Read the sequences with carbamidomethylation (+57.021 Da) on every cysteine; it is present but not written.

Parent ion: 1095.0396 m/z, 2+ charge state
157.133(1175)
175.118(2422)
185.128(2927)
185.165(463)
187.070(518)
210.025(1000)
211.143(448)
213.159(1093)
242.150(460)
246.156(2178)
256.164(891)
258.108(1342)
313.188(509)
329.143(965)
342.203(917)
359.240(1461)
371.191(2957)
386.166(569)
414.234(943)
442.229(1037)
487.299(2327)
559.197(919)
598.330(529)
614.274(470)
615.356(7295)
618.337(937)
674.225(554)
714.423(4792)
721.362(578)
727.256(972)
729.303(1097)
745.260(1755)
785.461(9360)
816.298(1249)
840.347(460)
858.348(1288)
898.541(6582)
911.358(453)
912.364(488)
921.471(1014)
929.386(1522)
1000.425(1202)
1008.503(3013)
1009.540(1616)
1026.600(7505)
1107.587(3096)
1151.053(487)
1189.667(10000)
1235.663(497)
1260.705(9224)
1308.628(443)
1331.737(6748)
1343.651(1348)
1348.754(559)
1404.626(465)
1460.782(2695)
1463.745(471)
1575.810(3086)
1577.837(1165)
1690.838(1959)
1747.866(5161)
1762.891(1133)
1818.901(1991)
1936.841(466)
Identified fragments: 175.118 [y1+ +R], 246.156 [y2+ +A], 359.240 [y3+ +L], 487.299 [y4+ +Q], 615.356 [y5+ +Q], 714.423 [y6+ +V], 785.461 [y7+ +A], 898.541 [y8+ +L], 1026.600 [y9+ +Q], 1189.667 [y10+ +Y], 1260.705 [y11+ +A], 1331.737 [y12+ +A], 1460.782 [y13+ +E], 1575.810 [y14+ +D], 1690.838 [y15+ +D], 1747.866 [y16+ +G], 1818.901 [y17+ +A], 185.128 [b2+ +LA], 256.164 [b3+ +A], 371.191 [b4+ +D], 442.229 [b5+ +A], 614.274 [b7+ +GD], 729.303 [b8+ +D], 858.348 [b9+ +E], 929.386 [b10+ +A], 1000.425 [b11+ +A], 1404.626 [b14+ +YQL], 598.330 [y5-NH3+], 157.133 [a2+], 414.234 [a5+], 187.070 [int AD], 242.150 [int QL], 258.108 [int AAD], 313.188 [int QLA], 329.143 [int AADA]
Peptide: LAADAGDDEAAYQLAVQQLAR (very likely)
PTMs: none | Chemical formula: C93H149N27O34 | Monoisotopic mass: 2188.0760 Da | Share of listed intensity explained: 79% | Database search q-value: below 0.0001
Another precursor seems to contribute: VLESAVANAEHNEGADVDDLKVSTVFVNEGR, 3+, precursor 1095.54. Ions: 213.159 [b2+], 342.203 [b3+], 721.362 [y6+], 921.471 [y8+], 1008.503 [y9+], 1348.754 [y12+], 1936.841 [b19+]

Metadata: The sample was obtained from Pseudomonas aeruginosa PAO1. Conditions of this sample: strain: PAO1; material: cell lysate; medium: iron-starvation medium. Protease for the digest: trypsin. The measurements were made on Q Exactive.